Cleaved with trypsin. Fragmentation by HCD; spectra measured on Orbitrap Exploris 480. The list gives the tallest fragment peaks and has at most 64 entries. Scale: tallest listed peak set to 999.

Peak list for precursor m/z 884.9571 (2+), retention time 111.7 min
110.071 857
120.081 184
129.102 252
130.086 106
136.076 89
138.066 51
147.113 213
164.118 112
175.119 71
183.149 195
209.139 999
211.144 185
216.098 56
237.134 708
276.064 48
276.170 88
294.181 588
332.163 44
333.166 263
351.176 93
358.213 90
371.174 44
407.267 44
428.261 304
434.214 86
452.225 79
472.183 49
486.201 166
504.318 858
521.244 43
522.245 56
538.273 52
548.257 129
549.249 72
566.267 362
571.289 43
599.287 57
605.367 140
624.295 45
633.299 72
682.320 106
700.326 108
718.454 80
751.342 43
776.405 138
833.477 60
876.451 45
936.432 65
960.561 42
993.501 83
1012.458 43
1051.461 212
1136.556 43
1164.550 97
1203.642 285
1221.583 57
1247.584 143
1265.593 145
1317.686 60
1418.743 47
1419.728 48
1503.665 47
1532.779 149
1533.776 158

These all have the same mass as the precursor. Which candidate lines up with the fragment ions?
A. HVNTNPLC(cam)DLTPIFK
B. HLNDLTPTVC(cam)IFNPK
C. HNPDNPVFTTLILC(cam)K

A
Matched b and y ions by option: 22 for A, 3 for B and 1 for C.

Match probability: 99%
Assignments: a2 = 209.139, y4 = 504.318, immonium H = 110.071, b2 = 237.134, y2 = 294.181, b5 = 566.267, y10 = 1203.642, b3-H2O = 333.166, y1-H2O = 129.102, y1 = 147.113, b9 = 1051.461, PL-CO internal = 183.149, PL internal = 211.144, immonium F = 120.081, PLC(cam)D internal = 486.201, y13 M+1 = 1533.776, y13 = 1532.779, b11 = 1265.593, b11-H2O = 1247.584, y5 = 605.367, b7 = 776.405, b5-H2O = 548.257, y1-NH3 = 130.086, b10 = 1164.550, b3 = 351.176, PIF internal = 358.213, y2-H2O = 276.170, b4-H2O = 434.214, y8 = 993.501, y6 = 718.454, b4 = 452.225, b11++ = 633.299, b8 = 936.432, y7 = 833.477, y11 = 1317.686, PLC(cam)DL internal = 599.287, NT internal = 216.098, a5 = 538.273, C(cam)D internal = 276.064, y12 = 1418.743, b11-H2O++ = 624.295, PLC(cam) internal = 371.174, y3 = 407.267, a10 = 1136.556